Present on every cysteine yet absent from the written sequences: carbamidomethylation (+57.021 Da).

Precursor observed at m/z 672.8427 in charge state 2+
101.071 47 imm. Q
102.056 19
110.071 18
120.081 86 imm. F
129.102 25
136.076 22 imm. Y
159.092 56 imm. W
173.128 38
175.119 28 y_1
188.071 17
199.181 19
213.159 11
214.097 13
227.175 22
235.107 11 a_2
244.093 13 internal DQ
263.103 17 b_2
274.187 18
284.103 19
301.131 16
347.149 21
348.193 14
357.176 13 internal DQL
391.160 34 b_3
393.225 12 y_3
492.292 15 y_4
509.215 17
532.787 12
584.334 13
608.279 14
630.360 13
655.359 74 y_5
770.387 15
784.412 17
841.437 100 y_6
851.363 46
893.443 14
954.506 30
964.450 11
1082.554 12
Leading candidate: FDQLWYVFAR, confident, 99%
Mods: none | Monoisotopic mass: 1343.6663 Da | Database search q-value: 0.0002 | Taxon: Anaerostipes caccae | Precursor neutral mass: 1343.671 Da | Order taken from the database: F1-D2, F8-A9

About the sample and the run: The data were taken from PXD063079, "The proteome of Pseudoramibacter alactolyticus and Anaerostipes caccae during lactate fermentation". Species listed for the study: Anaerostipes caccae and Pseudoramibacter alactolyticus. Experimental condition: material: cells; time: mid-exponential phase. The enzyme used for digestion was trypsin. These are HCD spectra acquired on Q Exactive.